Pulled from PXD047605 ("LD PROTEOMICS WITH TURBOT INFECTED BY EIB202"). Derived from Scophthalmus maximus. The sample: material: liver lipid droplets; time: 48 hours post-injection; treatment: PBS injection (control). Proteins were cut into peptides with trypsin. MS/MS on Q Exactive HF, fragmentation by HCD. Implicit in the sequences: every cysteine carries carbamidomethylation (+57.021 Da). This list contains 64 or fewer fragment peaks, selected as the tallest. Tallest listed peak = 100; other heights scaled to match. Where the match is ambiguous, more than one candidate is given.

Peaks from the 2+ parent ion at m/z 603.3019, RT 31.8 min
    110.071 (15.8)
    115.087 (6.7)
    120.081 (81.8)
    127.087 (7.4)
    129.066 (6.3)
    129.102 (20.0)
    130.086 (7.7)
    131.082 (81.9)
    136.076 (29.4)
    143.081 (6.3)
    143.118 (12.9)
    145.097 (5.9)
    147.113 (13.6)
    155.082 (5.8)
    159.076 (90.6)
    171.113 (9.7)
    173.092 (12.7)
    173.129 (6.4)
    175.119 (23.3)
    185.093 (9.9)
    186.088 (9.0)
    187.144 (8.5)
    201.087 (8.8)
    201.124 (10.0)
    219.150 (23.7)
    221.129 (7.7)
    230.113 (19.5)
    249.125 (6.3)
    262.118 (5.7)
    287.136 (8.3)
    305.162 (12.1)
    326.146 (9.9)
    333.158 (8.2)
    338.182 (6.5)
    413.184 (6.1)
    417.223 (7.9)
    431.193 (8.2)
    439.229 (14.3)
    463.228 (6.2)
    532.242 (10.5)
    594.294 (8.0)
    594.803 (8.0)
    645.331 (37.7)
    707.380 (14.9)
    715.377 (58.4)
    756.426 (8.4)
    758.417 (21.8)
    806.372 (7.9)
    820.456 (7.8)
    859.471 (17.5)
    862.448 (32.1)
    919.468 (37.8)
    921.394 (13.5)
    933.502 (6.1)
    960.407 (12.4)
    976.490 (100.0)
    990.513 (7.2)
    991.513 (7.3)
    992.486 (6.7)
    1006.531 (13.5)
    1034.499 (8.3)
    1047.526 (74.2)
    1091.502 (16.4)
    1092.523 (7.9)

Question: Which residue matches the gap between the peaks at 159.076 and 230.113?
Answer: Gap 71.037: alanine (A), residue mass 71.037.

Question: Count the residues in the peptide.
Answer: A total of 11 residues.

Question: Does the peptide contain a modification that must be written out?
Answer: None to report.

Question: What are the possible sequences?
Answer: {"SAAGGFIYTYR": "confident"}

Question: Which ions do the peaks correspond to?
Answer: {"y(1)": 175.119, "y(2)": 338.182, "y(3)": 439.229, "y(5)": 715.377, "y(6)": 862.448, "y(7)": 919.468, "y(8)": 976.490, "y(9)": 1047.526, "b(2)": 159.076, "b(3)": 230.113, "b(4)": 287.136, "b(5)-H2O": 326.146, "a(2)": 131.082, "precursor-H2O^2+": 594.294, "AA-CO internal": 115.087, "AG internal": 129.066, "AA internal": 143.081, "AGG internal": 186.088, "GGF internal": 262.118, "AGGF internal": 333.158, "imm. F": 120.081, "imm. Y": 136.076}
Probably co-isolated: EAFTIIDQNR (2+), giving b(2) 201.087, y(3) 417.223, y(5) 645.331, y(6) 758.417, y(8) 1006.531